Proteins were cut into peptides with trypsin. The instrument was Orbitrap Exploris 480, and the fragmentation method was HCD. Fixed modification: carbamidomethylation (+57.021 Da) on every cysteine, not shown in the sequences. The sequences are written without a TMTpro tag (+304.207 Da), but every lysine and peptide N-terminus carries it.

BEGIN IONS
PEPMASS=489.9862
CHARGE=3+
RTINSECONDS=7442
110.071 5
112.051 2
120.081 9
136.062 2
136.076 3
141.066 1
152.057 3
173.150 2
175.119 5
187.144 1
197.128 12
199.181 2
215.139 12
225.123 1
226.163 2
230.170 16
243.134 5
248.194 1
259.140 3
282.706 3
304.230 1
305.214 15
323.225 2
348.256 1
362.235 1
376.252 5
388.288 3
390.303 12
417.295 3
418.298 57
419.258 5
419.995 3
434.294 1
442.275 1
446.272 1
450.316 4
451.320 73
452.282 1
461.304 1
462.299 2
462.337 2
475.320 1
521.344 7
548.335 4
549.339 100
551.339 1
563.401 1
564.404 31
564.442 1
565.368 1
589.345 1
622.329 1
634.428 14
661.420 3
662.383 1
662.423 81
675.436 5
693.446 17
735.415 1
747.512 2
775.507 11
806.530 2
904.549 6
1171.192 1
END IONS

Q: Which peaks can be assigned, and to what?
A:
- 451.320: y(1) +K
- 226.163: y(1) 2+
- 564.404: y(2) +L
- 282.706: y(2) 2+
- 693.446: y(3) +E
- 806.530: y(4) +I
- 418.298: b(1) +L
- 549.339: b(2) +M
- 662.423: b(3) +L
- 775.507: b(4) +I
- 904.549: b(5) +E
- 434.294: y(1)-NH3
- 675.436: y(3)-H2O
- 390.303: a(1)
- 521.344: a(2)
- 634.428: a(3)
- 747.512: a(4)
- 215.139: int. IE-CO
- 225.123: int. IE-H2O
- 243.134: int. IE
- 305.214: intact tag

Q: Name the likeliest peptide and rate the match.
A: LMLIELK (confidence 99%)

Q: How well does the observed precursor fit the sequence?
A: The m/z should be 489.9870 in theory, so the error is -1.6 ppm.

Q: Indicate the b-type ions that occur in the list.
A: b1, b2, b3, b4 and b5.

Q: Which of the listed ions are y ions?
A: y1, y2, y3 and y4.